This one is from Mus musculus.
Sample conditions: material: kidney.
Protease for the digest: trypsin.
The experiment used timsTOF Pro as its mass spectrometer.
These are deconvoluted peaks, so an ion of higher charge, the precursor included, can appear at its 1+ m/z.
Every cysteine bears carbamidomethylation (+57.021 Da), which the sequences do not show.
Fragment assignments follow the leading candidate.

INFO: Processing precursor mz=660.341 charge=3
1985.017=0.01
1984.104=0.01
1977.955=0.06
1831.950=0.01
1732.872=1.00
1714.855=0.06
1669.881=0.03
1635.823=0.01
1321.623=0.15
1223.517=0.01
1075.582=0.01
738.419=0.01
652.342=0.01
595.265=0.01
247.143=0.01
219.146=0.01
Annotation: 219.146 = a(2); 247.143 = b(2); 738.419 = y(5); 1075.582 = y(8); 1635.823 = y(13); 1714.855 = y(14)-H2O; 1732.872 = y(14); 1831.950 = y(15)
Candidates, best first:
- FVPQEM(ox)GVHTVSVK(hib)YR 35%
Precursor neutral mass: 1978.001 Da